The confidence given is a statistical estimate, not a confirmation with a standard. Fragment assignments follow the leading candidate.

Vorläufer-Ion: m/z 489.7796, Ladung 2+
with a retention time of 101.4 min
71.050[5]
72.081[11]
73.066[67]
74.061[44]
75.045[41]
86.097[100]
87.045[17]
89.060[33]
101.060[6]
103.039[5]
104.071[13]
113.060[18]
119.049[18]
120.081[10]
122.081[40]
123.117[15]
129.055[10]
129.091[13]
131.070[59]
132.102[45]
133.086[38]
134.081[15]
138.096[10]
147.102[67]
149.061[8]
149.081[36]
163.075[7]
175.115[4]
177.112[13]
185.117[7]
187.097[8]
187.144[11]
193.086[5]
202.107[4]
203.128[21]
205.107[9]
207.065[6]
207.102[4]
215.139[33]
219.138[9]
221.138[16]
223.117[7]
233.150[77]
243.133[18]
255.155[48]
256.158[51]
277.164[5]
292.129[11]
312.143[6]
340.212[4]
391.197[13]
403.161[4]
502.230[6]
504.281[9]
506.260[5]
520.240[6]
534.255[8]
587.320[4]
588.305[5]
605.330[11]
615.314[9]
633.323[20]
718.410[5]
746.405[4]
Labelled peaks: {"y1 +L": 132.102, "y2 +T": 233.150, "b2 +LE": 243.133, "b5 +SGF": 534.255, "b6 +V": 633.323, "b7 +I": 746.405, "y7-18": 718.410, "b6-18": 615.314, "a2": 215.139, "a5": 506.260, "a6": 605.330, "int. SGF": 292.129, "int. SGFV": 391.197, "immonium V": 72.081, "immonium T": 74.061, "immonium L/I": 86.097, "immonium F": 120.081}
Best hit: LESGFVITL
Certainty: 99%
Monoisotopic mass: 977.5433 Da; Precursor mass error: +1.3 ppm; Share of listed intensity explained: 34%; Cleavages seen: 5 of 8; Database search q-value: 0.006; From protein: DNA repair protein XRCC4 (XRCC4, Q13426); Position in protein: 28-36; Taxon: Homo sapiens

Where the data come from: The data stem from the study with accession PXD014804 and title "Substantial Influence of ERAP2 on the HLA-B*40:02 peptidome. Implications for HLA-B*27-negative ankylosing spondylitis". Taxonomy: Homo sapiens. No digest: the peptides were measured without adding a protease. Instrument and fragmentation method: Q Exactive, HCD.